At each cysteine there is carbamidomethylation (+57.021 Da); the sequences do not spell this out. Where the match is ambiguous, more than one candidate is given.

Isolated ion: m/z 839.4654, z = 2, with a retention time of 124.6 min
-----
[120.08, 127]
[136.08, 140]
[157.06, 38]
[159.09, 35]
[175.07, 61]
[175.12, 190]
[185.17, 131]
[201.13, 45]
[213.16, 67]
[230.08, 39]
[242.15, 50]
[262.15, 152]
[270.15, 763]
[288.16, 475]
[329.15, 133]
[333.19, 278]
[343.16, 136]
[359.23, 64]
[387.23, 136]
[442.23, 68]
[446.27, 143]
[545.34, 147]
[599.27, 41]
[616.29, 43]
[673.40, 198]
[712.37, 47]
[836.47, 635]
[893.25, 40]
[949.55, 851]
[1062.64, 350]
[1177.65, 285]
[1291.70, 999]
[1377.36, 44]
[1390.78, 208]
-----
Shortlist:
#1 SSLVNDILYQVLASR: 0.99
Molecular formula: C74H124N20O24 | Calculated monoisotopic mass: 1676.9097 Da | Precursor error: +3.9 ppm | Intensity explained: 95% | Backbone bonds with an ion: 13 of 14 | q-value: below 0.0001 | Source protein: UvrABC system protein A (uvrA, A0AAJ5VDV8) | Precursor neutral mass: 1676.916 Da
Assigned peaks:
175.12	y(1)
262.15	y(2)
333.19	y(3)
446.27	y(4)
545.34	y(5)
673.40	y(6)
836.47	y(7)
949.55	y(8)
1062.64	y(9)
1177.65	y(10)
1291.70	y(11)
1390.78	y(12)
175.07	b(2)
288.16	b(3)
387.23	b(4)
616.29	b(6)
157.06	b(2)-H2O
270.15	b(3)-H2O
599.27	b(6)-NH3
359.23	a(4)
185.17	int. LV-CO
201.13	int. SL
213.16	int. LV
230.08	int. ND
329.15	int. VND
343.16	int. NDI
442.23	int. LVND
136.08	Imm-Y

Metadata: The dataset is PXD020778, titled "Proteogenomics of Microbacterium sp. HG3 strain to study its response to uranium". Derived from Microbacterium sp. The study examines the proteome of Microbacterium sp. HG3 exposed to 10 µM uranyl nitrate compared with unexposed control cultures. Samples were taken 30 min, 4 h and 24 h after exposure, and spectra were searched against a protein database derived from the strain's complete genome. Sample details: strain: HG3. Cleaved with trypsin. Data were collected on Q Exactive HF.